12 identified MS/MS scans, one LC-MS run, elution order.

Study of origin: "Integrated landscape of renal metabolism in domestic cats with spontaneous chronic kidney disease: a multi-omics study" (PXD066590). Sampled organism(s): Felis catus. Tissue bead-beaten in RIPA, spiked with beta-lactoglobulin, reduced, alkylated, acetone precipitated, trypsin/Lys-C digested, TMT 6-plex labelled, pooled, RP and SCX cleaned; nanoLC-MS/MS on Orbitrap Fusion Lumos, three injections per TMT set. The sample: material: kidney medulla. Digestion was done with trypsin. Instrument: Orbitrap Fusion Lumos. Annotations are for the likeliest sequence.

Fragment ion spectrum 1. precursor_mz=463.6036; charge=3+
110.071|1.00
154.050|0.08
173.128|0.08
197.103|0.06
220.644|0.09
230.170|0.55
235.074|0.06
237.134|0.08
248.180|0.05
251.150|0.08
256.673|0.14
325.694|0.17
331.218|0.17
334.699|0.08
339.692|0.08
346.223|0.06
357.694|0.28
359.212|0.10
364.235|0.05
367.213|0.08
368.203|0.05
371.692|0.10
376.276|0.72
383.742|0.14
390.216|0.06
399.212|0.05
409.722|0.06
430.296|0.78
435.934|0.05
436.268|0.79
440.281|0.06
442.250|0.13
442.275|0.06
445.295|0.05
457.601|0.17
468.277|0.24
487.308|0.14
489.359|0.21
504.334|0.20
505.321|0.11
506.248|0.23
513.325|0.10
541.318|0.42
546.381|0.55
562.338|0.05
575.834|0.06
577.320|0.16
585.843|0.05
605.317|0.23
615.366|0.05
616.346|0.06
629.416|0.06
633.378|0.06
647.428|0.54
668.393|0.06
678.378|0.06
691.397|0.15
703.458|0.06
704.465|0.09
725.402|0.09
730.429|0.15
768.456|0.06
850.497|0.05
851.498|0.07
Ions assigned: {"376.276": "y1", "489.359": "y2", "546.381": "y3", "647.428": "y4", "359.212": "b1", "506.248": "b2", "605.317": "b3", "371.692": "b4^2", "629.416": "y4-H2O", "383.742": "y5-H2O^2", "442.250": "b2-CH4SO", "541.318": "b3-CH4SO", "678.378": "b4-CH4SO", "331.218": "a1", "577.320": "a3", "457.601": "prec-H2O^3", "237.134": "int(VH)", "110.071": "Imm-H", "230.170": "intact tag"}
Rank 1: [+229.1629]-EM[+15.9949]VHTGLK[+229.1629] - 99%
Formula: C55[13C]8H107N13[15N]2O17S; Precursor error: -0.7 ppm; Cleavages seen: 7 of 7

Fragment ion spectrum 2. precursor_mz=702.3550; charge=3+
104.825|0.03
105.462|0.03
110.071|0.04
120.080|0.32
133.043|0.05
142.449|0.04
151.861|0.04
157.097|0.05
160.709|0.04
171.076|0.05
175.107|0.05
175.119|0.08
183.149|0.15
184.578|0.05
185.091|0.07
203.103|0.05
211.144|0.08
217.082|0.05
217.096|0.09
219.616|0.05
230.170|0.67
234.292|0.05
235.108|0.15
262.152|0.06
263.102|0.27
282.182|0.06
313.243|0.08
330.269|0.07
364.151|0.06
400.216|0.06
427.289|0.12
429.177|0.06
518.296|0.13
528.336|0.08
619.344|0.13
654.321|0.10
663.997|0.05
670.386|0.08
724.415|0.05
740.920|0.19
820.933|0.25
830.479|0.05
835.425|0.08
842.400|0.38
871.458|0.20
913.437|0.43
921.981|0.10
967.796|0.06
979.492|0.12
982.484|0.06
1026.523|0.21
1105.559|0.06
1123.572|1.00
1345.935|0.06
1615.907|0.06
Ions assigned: {"175.119": "y1", "262.152": "y2", "654.321": "y5", "842.400": "y7", "913.437": "y8", "1026.523": "y9", "1123.572": "y10", "740.920": "y11^2", "820.933": "y12^2", "871.458": "y13^2", "921.981": "y14^2", "979.492": "y15^2", "263.102": "b2", "364.151": "b3", "982.484": "b6", "1105.559": "y10-H2O", "235.108": "a2", "175.107": "int(TT-CO)", "183.149": "int(PL-CO)", "185.091": "int(TT-H2O)", "203.103": "int(TT)", "211.144": "int(PL)", "217.082": "int(DT)", "282.182": "int(PLA)", "518.296": "int(C[+57.0215]K[+229.1629])", "619.344": "int(TC[+57.0215]K[+229.1629])", "120.080": "Imm-F", "133.043": "Imm-C(cam)", "230.170": "intact tag"}
Rank 1: FDTTC[+57.0215]K[+229.1629]PLASTTQYSR - 99%
Formula: C88[13C]4H146N23[15N]O30S; Precursor error: -1.4 ppm; Cleavages seen: 12 of 15

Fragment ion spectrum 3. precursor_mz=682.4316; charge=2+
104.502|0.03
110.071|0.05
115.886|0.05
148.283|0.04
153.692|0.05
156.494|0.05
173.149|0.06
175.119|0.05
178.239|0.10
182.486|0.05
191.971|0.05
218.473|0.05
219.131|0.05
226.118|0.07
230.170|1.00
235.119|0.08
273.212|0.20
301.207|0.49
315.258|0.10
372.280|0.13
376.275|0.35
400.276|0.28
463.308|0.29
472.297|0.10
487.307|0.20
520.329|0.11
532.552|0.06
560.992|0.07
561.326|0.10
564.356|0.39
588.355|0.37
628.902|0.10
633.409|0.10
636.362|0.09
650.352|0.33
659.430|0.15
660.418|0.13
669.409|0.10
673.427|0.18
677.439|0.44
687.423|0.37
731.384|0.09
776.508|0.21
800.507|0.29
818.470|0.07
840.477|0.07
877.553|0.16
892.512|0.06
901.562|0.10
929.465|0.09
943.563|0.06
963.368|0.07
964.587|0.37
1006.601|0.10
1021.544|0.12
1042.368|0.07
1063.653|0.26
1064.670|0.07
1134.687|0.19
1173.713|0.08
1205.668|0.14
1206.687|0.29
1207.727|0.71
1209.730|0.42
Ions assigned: {"376.275": "y1", "463.308": "y2", "564.356": "y3", "677.439": "y4", "776.508": "y5", "877.553": "y6", "964.587": "y7", "1063.653": "y8", "301.207": "b1", "400.276": "b2", "487.307": "b3", "588.355": "b4", "687.423": "b5", "800.507": "b6", "901.562": "b7", "659.430": "y4-H2O", "660.418": "y4-NH3", "669.409": "b5-H2O", "273.212": "a1", "372.280": "a2", "673.427": "prec-H2O^2", "230.170": "intact tag"}
Rank 1: [+229.1629]-AVSTVLTSK[+229.1629] - 99%
Formula: C55[13C]8H112N12[15N]2O18; Precursor error: -0.1 ppm; Cleavages seen: 8 of 8

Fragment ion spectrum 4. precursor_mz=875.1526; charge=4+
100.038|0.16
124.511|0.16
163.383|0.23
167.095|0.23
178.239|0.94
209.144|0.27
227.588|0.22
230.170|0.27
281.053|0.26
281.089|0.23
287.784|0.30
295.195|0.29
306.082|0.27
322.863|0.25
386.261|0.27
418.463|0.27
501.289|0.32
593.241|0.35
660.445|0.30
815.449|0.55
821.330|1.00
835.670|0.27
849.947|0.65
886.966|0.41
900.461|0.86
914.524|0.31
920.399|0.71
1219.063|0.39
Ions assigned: {"593.241": "y5", "821.330": "y7", "920.399": "y8", "386.261": "b2", "501.289": "b3", "815.449": "b6", "914.524": "b7", "849.947": "b14^2", "900.461": "b15^2", "230.170": "intact tag"}
Rank 1: [+229.1629]-GVDVSQVAWQGRGETPC[+57.0215]SC[+57.0215]C[+57.0215]IVNNC[+57.0215]NGSR via the M+1 peak - 90%
Formula: C137[13C]4H227N46[15N]O49S4; Cleavages seen: 9 of 28

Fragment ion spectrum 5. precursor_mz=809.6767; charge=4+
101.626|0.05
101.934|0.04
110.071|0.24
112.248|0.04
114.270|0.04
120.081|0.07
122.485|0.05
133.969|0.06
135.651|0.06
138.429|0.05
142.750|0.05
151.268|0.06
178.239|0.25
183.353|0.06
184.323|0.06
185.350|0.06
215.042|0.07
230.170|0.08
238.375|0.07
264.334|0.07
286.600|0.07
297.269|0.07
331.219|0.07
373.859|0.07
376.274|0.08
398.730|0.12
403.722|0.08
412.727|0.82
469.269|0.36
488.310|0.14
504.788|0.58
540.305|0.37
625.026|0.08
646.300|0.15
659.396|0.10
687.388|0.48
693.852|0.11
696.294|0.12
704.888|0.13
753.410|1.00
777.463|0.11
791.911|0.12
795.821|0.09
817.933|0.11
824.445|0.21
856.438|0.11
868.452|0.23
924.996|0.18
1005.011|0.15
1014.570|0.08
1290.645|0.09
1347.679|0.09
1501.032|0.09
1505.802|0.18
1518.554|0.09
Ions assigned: {"488.310": "y7^2", "704.888": "y12^2", "1505.802": "y13", "753.410": "y13^2", "817.933": "y14^2", "868.452": "y15^2", "924.996": "y16^2", "1005.011": "y17^2", "687.388": "b5", "824.445": "b6", "412.727": "b6^2", "469.269": "b7^2", "504.788": "b8^2", "540.305": "b9^2", "693.852": "b11^2", "403.722": "b6-H2O^2", "791.911": "b13-H2O^2", "856.438": "b14-H2O^2", "659.396": "a5", "110.071": "Imm-H", "120.081": "Imm-F", "230.170": "intact tag"}
Rank 1: [+229.1629]-LASGEHIAAFC[+57.0215]LTEPSSGSDAASIK[+229.1629]TR via the M+1 peak - 90%
Formula: C133[13C]8H230N36[15N]2O46S; Cleavages seen: 12 of 26

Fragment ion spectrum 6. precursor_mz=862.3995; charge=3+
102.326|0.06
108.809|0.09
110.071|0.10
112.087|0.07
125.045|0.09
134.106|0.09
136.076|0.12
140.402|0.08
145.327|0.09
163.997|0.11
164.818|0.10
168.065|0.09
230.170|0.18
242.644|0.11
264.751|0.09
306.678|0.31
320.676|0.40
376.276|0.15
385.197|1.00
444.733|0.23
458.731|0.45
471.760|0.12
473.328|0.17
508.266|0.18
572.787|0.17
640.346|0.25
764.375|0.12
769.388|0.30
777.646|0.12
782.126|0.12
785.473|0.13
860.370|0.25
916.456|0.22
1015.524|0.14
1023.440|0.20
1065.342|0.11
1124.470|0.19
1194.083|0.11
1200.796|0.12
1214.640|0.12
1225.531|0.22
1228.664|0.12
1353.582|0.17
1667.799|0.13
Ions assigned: {"860.370": "y6", "1023.440": "y7", "1225.531": "y9", "1353.582": "y10", "640.346": "b3", "320.676": "b3^2", "769.388": "b4", "385.197": "b4^2", "916.456": "b5", "458.731": "b5^2", "1015.524": "b6", "508.266": "b6^2", "572.787": "b7^2", "110.071": "Imm-H", "112.087": "Imm-R-NH3", "136.076": "Imm-Y", "230.170": "intact tag"}
Rank 1: [+229.1629]-C[+57.0215]LHEFVESQTTYYAQC[+57.0215]YR via the M+1 peak - 99%
Formula: C111[13C]4H167N28[15N]O35S2; Cleavages seen: 9 of 17

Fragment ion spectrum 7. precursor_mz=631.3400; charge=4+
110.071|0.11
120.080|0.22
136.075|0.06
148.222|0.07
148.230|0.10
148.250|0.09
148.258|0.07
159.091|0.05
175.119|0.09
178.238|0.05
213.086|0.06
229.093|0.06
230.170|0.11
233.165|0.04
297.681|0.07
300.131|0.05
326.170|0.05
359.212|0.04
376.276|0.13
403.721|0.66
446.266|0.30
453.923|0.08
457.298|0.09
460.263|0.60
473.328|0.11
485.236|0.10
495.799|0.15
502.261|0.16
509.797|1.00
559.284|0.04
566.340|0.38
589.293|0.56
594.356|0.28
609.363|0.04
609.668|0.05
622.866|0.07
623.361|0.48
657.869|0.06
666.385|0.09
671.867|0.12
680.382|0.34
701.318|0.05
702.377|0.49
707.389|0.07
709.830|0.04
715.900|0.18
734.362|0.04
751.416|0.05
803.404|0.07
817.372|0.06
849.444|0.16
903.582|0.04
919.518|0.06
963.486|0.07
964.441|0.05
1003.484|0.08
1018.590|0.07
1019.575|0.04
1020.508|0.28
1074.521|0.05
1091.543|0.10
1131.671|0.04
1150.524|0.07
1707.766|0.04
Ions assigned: {"175.119": "y1", "502.261": "y4", "589.293": "y5", "702.377": "y6", "849.444": "y7", "963.486": "y8", "1020.508": "y9", "1091.543": "y10", "457.298": "b3", "594.356": "b4", "297.681": "b4^2", "403.721": "b6^2", "919.518": "b7", "460.263": "b7^2", "1018.590": "b8", "509.797": "b8^2", "1131.671": "b9", "566.340": "b9^2", "623.361": "b10^2", "680.382": "b11^2", "715.900": "b12^2", "751.416": "b13^2", "485.236": "y4-NH3", "1003.484": "y9-NH3", "1074.521": "y10-NH3", "671.867": "b11-NH3^2", "707.389": "b12-NH3^2", "213.086": "int(PD)", "229.093": "int(NN)", "300.131": "int(NNA)", "326.170": "int(PDI)", "110.071": "Imm-H", "120.080": "Imm-F", "230.170": "intact tag"}
Rank 1: [+229.1629]-VAGHPDIVINNAAGNFISPTER via the M+1 peak - 99%
Formula: C108[13C]4H178N31[15N]O34; Cleavages seen: 16 of 21

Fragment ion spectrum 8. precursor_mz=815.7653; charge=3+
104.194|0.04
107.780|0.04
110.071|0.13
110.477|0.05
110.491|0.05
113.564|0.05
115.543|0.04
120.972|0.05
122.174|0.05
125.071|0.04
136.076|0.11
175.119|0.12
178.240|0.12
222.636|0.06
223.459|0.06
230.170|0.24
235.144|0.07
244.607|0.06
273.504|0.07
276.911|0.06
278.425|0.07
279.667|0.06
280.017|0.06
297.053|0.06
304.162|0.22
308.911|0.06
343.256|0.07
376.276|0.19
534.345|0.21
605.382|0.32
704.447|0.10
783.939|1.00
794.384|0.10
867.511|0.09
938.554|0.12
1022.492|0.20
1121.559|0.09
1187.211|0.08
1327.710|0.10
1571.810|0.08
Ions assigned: {"376.276": "y1", "534.345": "y3", "605.382": "y4", "704.447": "y5", "867.511": "y6", "938.554": "y7", "794.384": "b7", "1022.492": "b9", "1121.559": "b10", "110.071": "Imm-H", "136.076": "Imm-Y", "230.170": "intact tag"}
Rank 1: HTLGQQEVEVDGLTAYVAGTK[+229.1629] - 90%
Formula: C104[13C]4H174N27[15N]O36; Precursor error: -0.4 ppm; Cleavages seen: 9 of 20

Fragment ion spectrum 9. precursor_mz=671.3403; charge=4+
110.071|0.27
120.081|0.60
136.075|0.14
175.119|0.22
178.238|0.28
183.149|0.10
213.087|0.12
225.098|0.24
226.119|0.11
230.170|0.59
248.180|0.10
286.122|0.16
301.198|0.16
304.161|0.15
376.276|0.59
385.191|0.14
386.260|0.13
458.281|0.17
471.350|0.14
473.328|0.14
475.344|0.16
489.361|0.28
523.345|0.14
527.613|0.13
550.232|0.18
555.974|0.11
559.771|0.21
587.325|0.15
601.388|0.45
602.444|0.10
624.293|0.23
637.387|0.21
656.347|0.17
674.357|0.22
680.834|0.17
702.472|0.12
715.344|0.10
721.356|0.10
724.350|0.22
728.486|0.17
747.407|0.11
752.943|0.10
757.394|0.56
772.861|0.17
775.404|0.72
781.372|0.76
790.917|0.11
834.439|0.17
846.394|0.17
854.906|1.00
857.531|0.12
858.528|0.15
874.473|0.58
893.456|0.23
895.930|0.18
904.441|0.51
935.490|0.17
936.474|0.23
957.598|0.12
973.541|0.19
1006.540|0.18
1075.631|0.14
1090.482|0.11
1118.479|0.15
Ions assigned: {"175.119": "y1", "304.161": "y2", "559.771": "y9^2", "624.293": "y10^2", "680.834": "y11^2", "724.350": "y12^2", "781.372": "y13^2", "854.906": "y14^2", "904.441": "y15^2", "458.281": "b2", "587.325": "b3", "674.357": "b4", "775.404": "b5", "874.473": "b6", "973.541": "b7", "715.344": "y12-H2O^2", "772.861": "y13-NH3^2", "846.394": "y14-NH3^2", "895.930": "y15-NH3^2", "656.347": "b4-H2O", "757.394": "b5-H2O", "747.407": "a5", "120.081": "Imm-F", "230.170": "intact tag"}
Rank 1: [+229.1629]-LDESTVVFNSLEQGTWGREER via the M+1 peak - 99%
Formula: C113[13C]4H182N31[15N]O40; Cleavages seen: 13 of 20

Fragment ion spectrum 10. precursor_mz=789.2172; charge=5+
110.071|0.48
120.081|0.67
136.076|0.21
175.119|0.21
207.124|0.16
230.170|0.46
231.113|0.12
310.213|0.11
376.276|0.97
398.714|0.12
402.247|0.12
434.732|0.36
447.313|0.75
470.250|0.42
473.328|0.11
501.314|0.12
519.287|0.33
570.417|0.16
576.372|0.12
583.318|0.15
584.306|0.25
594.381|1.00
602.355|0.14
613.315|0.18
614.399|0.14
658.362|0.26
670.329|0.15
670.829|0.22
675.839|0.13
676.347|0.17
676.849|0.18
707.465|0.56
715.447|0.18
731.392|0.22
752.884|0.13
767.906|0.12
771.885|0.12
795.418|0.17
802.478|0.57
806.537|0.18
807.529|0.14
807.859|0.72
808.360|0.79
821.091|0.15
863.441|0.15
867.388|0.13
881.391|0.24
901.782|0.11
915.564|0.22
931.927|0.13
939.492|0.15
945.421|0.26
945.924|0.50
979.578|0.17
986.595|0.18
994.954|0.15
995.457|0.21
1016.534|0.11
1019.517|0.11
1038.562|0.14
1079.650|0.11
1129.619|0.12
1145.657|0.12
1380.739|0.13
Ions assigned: {"376.276": "y1", "447.313": "y2", "594.381": "y3", "707.465": "y4", "806.537": "y5", "602.355": "b3", "731.392": "b4", "434.732": "b5^2", "939.492": "b6", "470.250": "b6^2", "1038.562": "b7", "584.306": "b8^2", "670.329": "b10^2", "807.859": "b12^2", "881.391": "b13^2", "945.421": "b14^2", "994.954": "b15^2", "576.372": "y3-H2O", "570.417": "int(VLK[+229.1629])", "110.071": "Imm-H", "120.081": "Imm-F", "230.170": "intact tag", "670.829": "b10^2+i", "808.360": "b12^2+i", "945.924": "b14^2+i", "995.457": "b15^2+i"}
Rank 1: [+229.1629]-QLMEHAVEGDC[+57.0215]DFQVLK[+229.1629]QDGQFTVLFAK[+229.1629] via the M+1 peak - 98%
Formula: C168[13C]12H281N40[15N]3O51S2; Cleavages seen: 16 of 27

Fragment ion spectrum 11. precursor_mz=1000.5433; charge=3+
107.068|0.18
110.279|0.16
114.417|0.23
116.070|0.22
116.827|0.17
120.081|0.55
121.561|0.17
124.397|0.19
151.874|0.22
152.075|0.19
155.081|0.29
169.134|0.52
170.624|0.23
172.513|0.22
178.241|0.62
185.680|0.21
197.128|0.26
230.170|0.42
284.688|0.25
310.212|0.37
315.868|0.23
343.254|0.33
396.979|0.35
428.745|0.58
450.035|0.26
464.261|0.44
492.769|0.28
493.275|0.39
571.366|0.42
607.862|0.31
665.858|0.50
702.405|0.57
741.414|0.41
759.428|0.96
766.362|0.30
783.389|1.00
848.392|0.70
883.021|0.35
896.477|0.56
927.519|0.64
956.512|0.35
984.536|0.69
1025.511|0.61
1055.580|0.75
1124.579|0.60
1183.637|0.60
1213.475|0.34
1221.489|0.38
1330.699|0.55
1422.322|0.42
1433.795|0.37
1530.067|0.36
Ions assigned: {"343.254": "b1", "571.366": "b3", "702.405": "b4", "759.428": "b5", "927.519": "b7", "984.536": "b8", "1055.580": "b9", "1183.637": "b10", "1330.699": "b11", "783.389": "y7-CH4SO", "896.477": "y8-CH4SO", "1025.511": "y9-CH4SO", "1124.579": "y10-CH4SO", "1433.795": "y13-CH4SO", "741.414": "b5-H2O", "310.212": "int(PVI)", "120.081": "Imm-F", "230.170": "intact tag"}
Rank 1: [+229.1629]-LVEMGPAGAQFLGPVIVEIPHFGSM[+15.9949]R via the M+2 peak - 85%; alternatively other - 15%
Formula: C134[13C]4H218N33[15N]O36S2; Cleavages seen: 9 of 25

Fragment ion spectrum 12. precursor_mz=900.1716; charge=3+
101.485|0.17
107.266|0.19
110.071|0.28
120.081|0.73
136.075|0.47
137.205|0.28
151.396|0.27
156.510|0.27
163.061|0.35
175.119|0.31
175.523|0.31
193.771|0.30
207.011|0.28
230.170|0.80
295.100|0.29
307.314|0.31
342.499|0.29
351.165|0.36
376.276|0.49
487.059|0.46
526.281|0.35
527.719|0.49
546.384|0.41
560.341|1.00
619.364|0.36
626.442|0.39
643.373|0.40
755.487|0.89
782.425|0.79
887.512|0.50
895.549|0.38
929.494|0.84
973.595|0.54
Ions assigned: {"376.276": "y1", "619.364": "y3", "782.425": "y4", "929.494": "y5", "626.442": "b4", "755.487": "b5", "973.595": "b7", "120.081": "Imm-F", "136.075": "Imm-Y", "230.170": "intact tag"}
Rank 1: [+229.1629]-AIIVEFAQQGLNAALFYENK[+229.1629] via the M+1 peak - 85%; alternatively other - 15%
Formula: C120[13C]8H199N27[15N]2O34; Cleavages seen: 7 of 19